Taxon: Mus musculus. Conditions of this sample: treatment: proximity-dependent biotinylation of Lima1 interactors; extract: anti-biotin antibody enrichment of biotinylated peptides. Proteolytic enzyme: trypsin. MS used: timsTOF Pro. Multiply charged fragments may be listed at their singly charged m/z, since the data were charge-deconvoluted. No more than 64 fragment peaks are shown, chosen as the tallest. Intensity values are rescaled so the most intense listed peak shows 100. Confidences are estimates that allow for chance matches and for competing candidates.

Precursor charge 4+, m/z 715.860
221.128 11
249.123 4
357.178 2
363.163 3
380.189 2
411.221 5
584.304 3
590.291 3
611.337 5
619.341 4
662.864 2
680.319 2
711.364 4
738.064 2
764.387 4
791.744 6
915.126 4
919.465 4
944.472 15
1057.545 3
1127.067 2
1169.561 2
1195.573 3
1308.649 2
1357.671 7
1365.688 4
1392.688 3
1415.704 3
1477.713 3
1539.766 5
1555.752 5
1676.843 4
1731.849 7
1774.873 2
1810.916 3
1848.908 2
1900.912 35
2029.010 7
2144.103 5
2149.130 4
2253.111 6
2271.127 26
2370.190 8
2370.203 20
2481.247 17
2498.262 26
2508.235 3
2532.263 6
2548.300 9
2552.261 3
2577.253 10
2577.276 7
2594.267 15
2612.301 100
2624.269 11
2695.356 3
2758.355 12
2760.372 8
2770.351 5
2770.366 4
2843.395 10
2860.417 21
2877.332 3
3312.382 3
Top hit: TFNQVEIKPEM[+15.9949]IGHYLGEFSITYK - highly likely
Modifications: oxidation on M11; Elemental formula: C132H198N30O39S; Intensity explained: 67%; Bonds covered: 12 of 23; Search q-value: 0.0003; Protein match: Small ribosomal subunit protein uS19 (Rps15, P62843); Organism: Mus musculus; Measured neutral mass: 2859.411 Da
Explained peaks:
  221.128 a2
  249.123 b2
  357.178 internal-QVE
  363.163 b3
  411.221 y3
  590.291 b5
  611.337 y5
  711.364 prec-H2O++++
  764.387 y13++
  944.472 y8
  1057.545 y9
  1127.067 y19-H2O++
  1169.561 b10-NH3
  1357.671 y11
  1900.912 y16
  2029.010 y17
  2253.111 y19-H2O
  2271.127 y19
  2370.203 y20
  2481.247 y21-NH3
  2498.262 y21
  2548.300 y22-CH4SO
  2594.267 y22-H2O
  2612.301 y22
  2695.356 y23-CH4SO
  2860.417 prec